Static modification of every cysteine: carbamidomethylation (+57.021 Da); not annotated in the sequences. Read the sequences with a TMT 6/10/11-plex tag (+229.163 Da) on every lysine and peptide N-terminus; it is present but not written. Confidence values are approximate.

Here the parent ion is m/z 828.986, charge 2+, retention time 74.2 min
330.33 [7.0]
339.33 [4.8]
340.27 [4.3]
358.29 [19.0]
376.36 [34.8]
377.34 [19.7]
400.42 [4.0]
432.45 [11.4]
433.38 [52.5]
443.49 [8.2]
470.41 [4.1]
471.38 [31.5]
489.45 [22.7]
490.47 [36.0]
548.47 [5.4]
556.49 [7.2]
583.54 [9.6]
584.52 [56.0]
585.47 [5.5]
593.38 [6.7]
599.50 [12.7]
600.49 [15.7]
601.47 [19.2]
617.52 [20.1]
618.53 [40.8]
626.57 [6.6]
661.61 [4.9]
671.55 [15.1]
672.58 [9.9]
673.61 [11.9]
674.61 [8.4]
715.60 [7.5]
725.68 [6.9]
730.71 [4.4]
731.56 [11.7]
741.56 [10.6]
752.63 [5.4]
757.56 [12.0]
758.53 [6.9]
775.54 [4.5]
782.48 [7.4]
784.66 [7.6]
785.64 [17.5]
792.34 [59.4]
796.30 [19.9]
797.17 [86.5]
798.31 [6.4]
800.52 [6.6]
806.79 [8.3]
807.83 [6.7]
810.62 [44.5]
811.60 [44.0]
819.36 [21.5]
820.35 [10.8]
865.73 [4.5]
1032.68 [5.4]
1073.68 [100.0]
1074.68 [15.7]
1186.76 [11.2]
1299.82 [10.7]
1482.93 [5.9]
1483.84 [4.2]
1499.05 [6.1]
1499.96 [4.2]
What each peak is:
792.34 → y7
1073.68 → y10 +PAI
1186.76 → y11 +I
1299.82 → y12 +L
358.29 → b1 +Q
471.38 → b2 +L
584.52 → b3 +I
752.63 → b5 +PA
865.73 → b6 +I
1482.93 → b12
775.54 → y7-NH3
330.33 → a1
443.49 → a2
556.49 → a3
585.47 → b3 13C
1074.68 → y10 13C
1483.84 → b12 13C
What it could be:
1) QLIPAIATGPQYR: 0.98
Mods: only the fixed ones; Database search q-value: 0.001

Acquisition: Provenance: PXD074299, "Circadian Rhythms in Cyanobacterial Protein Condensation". Material from Synechococcus elongatus PCC 7942 = FACHB-805 was analysed. Experimental condition: strain: PCC 7942; time: dusk; extract: insoluble pellet fraction. Digested with trypsin. Fragmentation by CID; spectra measured on Orbitrap Fusion Lumos. Low-resolution MS/MS; allow 0.5 m/z on fragment masses.